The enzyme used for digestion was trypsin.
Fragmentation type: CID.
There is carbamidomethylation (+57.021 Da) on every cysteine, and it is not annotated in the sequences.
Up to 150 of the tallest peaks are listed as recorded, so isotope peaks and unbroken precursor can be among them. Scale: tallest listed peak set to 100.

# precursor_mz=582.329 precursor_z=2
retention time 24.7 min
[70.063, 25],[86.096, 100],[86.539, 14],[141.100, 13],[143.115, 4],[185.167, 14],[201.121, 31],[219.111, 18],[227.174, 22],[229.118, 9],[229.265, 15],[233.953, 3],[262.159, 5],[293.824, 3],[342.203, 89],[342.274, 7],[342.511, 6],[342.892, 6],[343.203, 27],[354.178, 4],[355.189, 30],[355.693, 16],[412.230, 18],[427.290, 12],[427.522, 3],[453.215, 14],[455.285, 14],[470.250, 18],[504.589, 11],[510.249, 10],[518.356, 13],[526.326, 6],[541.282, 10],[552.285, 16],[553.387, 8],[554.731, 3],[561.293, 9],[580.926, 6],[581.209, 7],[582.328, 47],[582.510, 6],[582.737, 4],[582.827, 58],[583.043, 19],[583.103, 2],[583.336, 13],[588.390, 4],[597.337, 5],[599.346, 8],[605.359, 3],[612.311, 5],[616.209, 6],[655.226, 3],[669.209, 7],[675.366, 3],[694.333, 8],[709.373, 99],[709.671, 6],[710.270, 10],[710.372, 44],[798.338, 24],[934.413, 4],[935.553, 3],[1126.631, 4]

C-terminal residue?
R (arginine).

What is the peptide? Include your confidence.
  LDLLPAAASHR [99%]

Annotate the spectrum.
70.063 is imm. P; 86.096 is imm. L/I; 201.121 is a2; 227.174 is internal-LL; 229.118 is b2; 342.203 is b3; 355.189 is y7(2+); 355.693 is y7(2+) isotope; 427.290 is a4; 453.215 is y4-17; 455.285 is b4; 470.250 is y4; 541.282 is y5; 582.328 is p(2+); 582.827 is p(2+) isotope; 605.359 is b6-18; 612.311 is y6; 709.373 is y7; 710.372 is y7 isotope; 935.553 is y9

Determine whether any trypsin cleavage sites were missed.
Zero.

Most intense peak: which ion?
The ion at m/z 86.096 is imm. L/I, corresponding to the immonium ion of leucine or isoleucine.

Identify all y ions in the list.
y4, y5, y6, y7 and y9.